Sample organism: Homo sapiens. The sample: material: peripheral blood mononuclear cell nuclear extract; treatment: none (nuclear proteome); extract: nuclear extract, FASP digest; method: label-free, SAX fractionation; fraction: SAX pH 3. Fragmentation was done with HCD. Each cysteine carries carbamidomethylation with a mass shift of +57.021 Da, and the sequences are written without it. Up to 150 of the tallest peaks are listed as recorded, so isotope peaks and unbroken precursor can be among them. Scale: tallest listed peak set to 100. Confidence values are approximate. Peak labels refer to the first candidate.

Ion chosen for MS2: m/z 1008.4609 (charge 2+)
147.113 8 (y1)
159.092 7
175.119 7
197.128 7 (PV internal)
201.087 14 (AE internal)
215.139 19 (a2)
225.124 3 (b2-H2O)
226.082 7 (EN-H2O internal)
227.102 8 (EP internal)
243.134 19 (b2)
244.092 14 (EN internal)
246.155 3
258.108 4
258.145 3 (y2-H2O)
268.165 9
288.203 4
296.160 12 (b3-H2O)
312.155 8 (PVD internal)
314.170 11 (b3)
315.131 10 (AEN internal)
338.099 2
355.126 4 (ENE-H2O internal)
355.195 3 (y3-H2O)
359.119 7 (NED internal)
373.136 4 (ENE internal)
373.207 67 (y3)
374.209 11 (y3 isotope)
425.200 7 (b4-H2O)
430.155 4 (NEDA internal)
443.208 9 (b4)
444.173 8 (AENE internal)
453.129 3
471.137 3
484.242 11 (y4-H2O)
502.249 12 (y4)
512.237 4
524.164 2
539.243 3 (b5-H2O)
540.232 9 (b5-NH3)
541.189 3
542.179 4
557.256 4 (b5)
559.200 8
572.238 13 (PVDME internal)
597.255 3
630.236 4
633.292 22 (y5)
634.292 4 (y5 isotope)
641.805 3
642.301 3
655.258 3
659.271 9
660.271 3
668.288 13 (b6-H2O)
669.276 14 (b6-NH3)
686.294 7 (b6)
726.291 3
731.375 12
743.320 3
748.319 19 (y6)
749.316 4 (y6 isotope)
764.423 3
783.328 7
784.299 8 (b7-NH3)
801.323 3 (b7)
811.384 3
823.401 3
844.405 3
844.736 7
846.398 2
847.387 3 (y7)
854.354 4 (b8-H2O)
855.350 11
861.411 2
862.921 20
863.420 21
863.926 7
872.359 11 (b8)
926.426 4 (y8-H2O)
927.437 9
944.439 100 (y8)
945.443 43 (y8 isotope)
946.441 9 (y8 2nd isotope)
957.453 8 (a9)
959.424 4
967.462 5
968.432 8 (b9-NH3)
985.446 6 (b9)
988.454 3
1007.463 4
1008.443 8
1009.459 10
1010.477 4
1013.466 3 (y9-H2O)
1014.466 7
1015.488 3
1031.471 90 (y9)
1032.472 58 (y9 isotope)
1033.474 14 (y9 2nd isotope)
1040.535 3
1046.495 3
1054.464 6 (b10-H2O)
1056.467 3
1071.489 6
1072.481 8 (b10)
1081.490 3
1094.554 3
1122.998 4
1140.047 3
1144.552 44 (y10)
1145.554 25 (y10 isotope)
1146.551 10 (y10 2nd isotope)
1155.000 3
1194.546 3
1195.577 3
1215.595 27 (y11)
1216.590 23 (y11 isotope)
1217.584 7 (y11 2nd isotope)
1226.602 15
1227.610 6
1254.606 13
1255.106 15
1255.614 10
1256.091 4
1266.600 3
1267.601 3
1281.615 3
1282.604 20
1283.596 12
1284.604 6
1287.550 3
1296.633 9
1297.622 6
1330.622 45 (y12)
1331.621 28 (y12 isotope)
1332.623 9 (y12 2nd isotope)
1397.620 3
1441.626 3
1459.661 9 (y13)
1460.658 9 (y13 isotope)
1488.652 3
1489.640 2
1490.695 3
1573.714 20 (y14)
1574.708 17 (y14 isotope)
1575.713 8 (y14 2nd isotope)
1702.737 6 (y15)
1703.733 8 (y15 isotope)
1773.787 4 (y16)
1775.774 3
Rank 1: ELAENEDALSPVDMEPEK
Estimated probability: 99%
Formula: C84H134N20O35S | Theoretical neutral mass: 2014.9041 Da | From protein: Neurabin-2 (PPP1R9B, Q96SB3) | Position in protein: 649-666 | Species: Homo sapiens | Neutral mass: 2014.907 Da | Residues the ladder does not order: E1-L2, P16-E17